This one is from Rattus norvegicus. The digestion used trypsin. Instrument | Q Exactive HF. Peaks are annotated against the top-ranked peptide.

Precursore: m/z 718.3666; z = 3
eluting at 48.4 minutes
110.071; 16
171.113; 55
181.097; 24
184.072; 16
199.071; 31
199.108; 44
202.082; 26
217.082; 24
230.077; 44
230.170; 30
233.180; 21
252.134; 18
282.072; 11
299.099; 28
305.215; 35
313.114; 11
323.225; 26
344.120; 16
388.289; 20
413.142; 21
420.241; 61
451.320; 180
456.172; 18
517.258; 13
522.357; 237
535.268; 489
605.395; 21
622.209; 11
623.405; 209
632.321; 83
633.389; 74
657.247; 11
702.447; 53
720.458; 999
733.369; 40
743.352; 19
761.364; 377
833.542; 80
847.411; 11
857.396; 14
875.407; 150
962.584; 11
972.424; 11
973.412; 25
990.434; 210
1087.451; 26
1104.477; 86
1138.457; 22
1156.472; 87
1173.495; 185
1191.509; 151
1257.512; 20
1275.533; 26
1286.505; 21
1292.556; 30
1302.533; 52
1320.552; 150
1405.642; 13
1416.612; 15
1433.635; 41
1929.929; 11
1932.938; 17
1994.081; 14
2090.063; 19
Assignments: [(171.113, "int. PT-28"), (181.097, "int. PT-18"), (184.072, "int. NS-18"), (199.071, "int. SE-18"), (199.108, "int. PT"), (202.082, "int. NS"), (217.082, "int. SE"), (230.077, "int. ND"), (305.215, "whole tag"), (344.120, "int. NDN"), (420.241, "b1"), (451.320, "y1"), (456.172, "int. DPEN"), (517.258, "b2-18"), (522.357, "y2"), (535.268, "b2"), (605.395, "y3-18"), (623.405, "y3"), (632.321, "b3"), (657.247, "int. PENDNS"), (702.447, "y4-18"), (720.458, "y4"), (733.369, "a4"), (743.352, "b4-18"), (761.364, "b4"), (833.542, "y5"), (847.411, "a5"), (857.396, "b5-18"), (875.407, "b5"), (962.584, "y6"), (972.424, "b6-18"), (973.412, "b6-17"), (990.434, "b6"), (1087.451, "b7-17"), (1104.477, "b7"), (1173.495, "b8-18"), (1191.509, "b8"), (1292.556, "a9"), (1302.533, "b9-18"), (1320.552, "b9"), (1405.642, "a10"), (1416.612, "b10-17"), (1433.635, "b10")]
Proposed sequence: (+304.21)-DDPENDNSELPTAK(+304.21)
Confidence: very high, 99%
Modifications: a TMTpro tag on the N-terminus and a TMTpro tag on K14
Calculated monoisotopic mass: 2152.0781 Da
Explained intensity: 89%
Bonds covered: 13 of 13
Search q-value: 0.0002
Neutral mass: 2152.078 Da
Order not fixed by the main ion series: none